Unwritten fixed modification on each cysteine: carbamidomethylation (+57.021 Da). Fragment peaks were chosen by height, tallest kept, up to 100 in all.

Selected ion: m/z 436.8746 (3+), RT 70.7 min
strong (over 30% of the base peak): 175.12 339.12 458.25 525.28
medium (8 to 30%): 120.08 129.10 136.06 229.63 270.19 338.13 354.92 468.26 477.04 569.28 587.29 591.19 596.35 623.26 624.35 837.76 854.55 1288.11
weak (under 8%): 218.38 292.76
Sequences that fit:
  RLS[Phospho]EGVEPWR (confidence 99%)
Mods: phosphorylation on S3
Calculated monoisotopic mass: 1307.6024 Da
Error: -0.3 ppm
Bonds covered: 5 of 9
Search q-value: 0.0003
Protein: Histone acetyltransferase KAT6A (KAT6A, Q92794)
Organism: Homo sapiens
Precursor neutral mass: 1307.602 Da
Stretches of unproven order: R1-L2, S3-G5, P8-W9
Fragment assignments: 175.12 is y1, 458.25 is y3, 229.63 is y3^2+, 587.29 is y4, 270.19 is b2, 623.26 is b5, 569.28 is y4-18, 468.26 is b4-98, 525.28 is b5-98, 624.35 is b6-98

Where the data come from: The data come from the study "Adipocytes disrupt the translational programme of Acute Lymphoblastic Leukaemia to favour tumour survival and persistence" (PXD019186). The sample was prepared from Homo sapiens. Sample details: strain: Nalm-6; material: leukaemia cells isolated from co-culture; health: acute lymphoblastic leukaemia; medium: RPMI 1640 with 10% FBS; extract: phosphopeptides (TiO2 enrichment). Proteins were subjected to digestion with trypsin. Analysis was carried out on Q Exactive.